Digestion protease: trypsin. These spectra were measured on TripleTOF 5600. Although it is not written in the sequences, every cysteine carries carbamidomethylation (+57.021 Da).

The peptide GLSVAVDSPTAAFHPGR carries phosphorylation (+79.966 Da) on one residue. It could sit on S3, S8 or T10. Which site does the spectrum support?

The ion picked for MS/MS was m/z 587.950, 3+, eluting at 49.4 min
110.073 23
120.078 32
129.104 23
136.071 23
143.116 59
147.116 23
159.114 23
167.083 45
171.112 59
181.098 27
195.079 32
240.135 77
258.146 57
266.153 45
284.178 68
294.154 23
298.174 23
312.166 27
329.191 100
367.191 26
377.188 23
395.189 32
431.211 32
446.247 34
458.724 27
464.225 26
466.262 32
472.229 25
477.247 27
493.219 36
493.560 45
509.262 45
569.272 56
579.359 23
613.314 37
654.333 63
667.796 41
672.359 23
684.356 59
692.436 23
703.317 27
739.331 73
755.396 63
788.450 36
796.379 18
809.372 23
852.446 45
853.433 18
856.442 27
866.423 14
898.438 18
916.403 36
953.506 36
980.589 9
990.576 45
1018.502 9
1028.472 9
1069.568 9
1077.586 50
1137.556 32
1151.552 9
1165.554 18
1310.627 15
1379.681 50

GLSVAVDS(+79.97)PTAAFHPGR, with S8 as the site. y9++ at 477.247, y8+ at 856.442 and y9+ at 953.506 can be explained by S8 but not by T10. b3+ at 258.146, y12++ at 667.796 and y13++ at 703.317 can be matched with the modification on S8, but not with it on S3.

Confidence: 99%
Ion assignments:
* 110.073 = imm(H)
* 120.078 = imm(F)
* 143.116 = a2+
* 171.112 = b2+
* 240.135 = b3-H2O+
* 258.146 = b3+
* 312.166 = y3-NH3+
* 329.191 = y3+
* 477.247 = y9++
* 569.272 = y11-H3PO4++
* 613.314 = y5+
* 654.333 = y13-H3PO4++
* 667.796 = y12++
* 684.356 = y6+
* 703.317 = y13++
* 755.396 = y7+
* 796.379 = y15++
* 856.442 = y8+
* 953.506 = y9+
* 1137.556 = y11-H3PO4+